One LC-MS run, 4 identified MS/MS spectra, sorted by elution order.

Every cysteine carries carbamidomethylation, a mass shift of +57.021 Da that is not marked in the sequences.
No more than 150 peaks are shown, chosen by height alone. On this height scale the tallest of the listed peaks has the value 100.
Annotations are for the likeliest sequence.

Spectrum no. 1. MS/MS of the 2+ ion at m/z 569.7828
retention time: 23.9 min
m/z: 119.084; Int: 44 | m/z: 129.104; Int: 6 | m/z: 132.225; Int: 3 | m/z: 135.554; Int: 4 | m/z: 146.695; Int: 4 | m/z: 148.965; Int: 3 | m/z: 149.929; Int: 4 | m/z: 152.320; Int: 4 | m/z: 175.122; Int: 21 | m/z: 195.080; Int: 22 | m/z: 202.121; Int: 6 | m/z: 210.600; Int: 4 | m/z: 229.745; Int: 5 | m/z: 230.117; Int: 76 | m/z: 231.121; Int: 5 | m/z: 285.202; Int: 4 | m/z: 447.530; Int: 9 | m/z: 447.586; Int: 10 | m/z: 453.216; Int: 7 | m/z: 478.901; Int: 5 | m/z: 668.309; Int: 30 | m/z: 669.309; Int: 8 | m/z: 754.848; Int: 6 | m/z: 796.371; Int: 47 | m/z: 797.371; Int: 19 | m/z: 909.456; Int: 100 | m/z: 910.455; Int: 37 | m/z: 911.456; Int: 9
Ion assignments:
  175.122 y(1)
  453.216 y(3)
  668.309 y(5)
  796.371 y(6)
  909.456 y(7)
  230.117 b(2)
  202.121 a(2)
  231.121 b(2) 13C
  669.309 y(5) 13C
  797.371 y(6) 13C
  910.455 y(7) 13C
  911.456 y(7) 13C2
Putative peptide: TQLQNTYDR (99%)
Calculated mass: 1137.5415 Da
Error: +8.4 ppm
Source protein: Signal transducer and activator of transcription 5B (STAT5B, P51692)

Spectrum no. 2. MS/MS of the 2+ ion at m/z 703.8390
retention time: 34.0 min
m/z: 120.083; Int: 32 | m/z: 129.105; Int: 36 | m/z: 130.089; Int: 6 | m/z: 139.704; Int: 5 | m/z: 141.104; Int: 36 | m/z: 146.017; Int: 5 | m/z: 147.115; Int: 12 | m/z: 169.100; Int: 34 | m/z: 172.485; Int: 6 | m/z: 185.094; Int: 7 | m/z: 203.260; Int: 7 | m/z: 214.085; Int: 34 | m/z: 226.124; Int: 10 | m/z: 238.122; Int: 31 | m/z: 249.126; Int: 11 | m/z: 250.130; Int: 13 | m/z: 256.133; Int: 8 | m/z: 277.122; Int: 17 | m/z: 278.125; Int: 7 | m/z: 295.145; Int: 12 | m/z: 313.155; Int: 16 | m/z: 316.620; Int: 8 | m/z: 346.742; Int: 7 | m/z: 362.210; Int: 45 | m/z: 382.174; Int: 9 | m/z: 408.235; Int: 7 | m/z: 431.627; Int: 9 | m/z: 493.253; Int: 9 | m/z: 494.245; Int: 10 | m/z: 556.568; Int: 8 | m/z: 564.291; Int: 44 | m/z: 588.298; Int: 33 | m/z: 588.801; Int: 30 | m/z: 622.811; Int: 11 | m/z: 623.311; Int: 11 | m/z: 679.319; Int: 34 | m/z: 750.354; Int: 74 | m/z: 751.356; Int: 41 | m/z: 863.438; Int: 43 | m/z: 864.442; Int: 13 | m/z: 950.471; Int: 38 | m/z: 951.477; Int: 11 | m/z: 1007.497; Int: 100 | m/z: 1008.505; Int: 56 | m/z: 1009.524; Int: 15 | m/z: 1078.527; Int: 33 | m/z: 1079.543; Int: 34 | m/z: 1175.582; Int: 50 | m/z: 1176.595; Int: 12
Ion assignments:
  147.115 y(1)
  362.210 y(3)
  493.253 y(4)
  564.291 y(5)
  679.319 y(6)
  750.354 y(7)
  863.438 y(8)
  950.471 y(9)
  1007.497 y(10)
  1078.527 y(11)
  1175.582 y(12)
  588.298 y(12)^2
  129.105 y(1)-H2O
  130.089 y(1)-NH3
  622.811 y(13)-H2O^2
  214.085 b(3)-H2O
  382.174 b(5)-H2O
  141.104 int. PA-CO
  169.100 int. PA
  185.094 int. SP
  226.124 int. PAG
  238.122 int. SPA-H2O
  256.133 int. SPA
  313.155 int. SPAG
  588.801 y(12)^2 13C
  623.311 y(13)-H2O^2 13C
  751.356 y(7) 13C
  864.442 y(8) 13C
  951.477 y(9) 13C
  1008.505 y(10) 13C
  1176.595 y(12) 13C
Putative peptide: GSSPAGSLADAMSQK (99%)
Calculated mass: 1405.6507 Da
Error: +9.0 ppm
Source protein: Signal transducer and activator of transcription 5B (STAT5B, P51692)

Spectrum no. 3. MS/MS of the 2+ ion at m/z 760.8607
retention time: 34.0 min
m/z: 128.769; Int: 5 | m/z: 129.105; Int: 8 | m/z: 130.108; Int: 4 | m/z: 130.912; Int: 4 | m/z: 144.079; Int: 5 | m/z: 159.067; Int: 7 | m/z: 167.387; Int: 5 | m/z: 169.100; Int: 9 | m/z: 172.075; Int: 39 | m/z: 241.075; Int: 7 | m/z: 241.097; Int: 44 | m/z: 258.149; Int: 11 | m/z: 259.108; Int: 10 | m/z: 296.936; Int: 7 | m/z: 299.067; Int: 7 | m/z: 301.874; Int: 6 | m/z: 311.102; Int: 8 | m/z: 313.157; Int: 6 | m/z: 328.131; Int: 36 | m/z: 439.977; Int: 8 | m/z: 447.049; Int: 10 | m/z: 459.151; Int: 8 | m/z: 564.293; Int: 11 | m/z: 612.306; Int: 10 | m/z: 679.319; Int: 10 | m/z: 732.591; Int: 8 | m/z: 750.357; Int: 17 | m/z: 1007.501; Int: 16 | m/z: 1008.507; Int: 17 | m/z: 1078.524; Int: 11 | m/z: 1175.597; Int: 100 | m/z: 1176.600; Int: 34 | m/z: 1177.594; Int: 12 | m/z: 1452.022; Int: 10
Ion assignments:
  564.293 y(5)
  679.319 y(6)
  750.357 y(7)
  1007.501 y(10)
  1175.597 y(12)
  172.075 b(2)
  259.108 b(3)
  129.105 y(1)-H2O
  258.149 y(2)-NH3
  241.097 b(3)-H2O
  328.131 b(4)-H2O
  144.079 a(2)
  169.100 int. PA
  313.157 int. SPAG
  1008.507 y(10) 13C
  1176.600 y(12) 13C
  1177.594 y(12) 13C2
Putative peptide: NGSSPAGSLADAMSQK (90%)
Calculated mass: 1519.6937 Da
Error: +8.7 ppm
Source protein: Signal transducer and activator of transcription 5B (STAT5B, P51692)

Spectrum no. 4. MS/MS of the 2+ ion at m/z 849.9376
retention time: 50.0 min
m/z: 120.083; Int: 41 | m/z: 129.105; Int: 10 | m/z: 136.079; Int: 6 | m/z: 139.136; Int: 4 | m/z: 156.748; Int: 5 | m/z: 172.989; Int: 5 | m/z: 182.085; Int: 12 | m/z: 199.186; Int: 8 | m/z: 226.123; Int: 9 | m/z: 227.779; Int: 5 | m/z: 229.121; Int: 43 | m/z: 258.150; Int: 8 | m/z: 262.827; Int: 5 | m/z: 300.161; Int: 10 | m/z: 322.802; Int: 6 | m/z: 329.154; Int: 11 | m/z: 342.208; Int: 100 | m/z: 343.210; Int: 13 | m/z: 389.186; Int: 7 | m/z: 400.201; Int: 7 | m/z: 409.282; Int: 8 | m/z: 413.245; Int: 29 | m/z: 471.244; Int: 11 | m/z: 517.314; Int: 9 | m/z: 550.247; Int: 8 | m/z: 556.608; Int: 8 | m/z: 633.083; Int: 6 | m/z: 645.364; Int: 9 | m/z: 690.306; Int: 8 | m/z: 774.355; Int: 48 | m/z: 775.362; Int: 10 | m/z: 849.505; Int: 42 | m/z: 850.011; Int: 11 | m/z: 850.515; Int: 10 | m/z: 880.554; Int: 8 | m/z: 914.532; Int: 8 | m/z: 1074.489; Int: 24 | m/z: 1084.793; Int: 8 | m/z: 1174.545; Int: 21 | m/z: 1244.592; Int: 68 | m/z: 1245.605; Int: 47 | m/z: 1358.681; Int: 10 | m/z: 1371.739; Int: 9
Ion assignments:
  182.085 y(1)
  329.154 y(2)
  774.355 y(6)
  1074.489 y(8)
  1244.592 y(10)
  229.121 b(2)
  342.208 b(3)
  226.123 int. PQ
  389.186 int. PQY
  400.201 int. VYH
  413.245 int. DLIA
  471.244 int. AVYH
  120.083 imm(F)
  136.079 imm(Y)
  343.210 b(3) 13C
  775.362 y(6) 13C
  1245.605 y(10) 13C
Putative peptide: IDLIAVYHPQYGFY (99%)
Calculated mass: 1697.8453 Da
Error: +9.0 ppm
Source protein: T-cell surface protein tactile (CD96, P40200)

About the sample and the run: The biological material was derived from Homo sapiens. Fragmentation was carried out by HCD.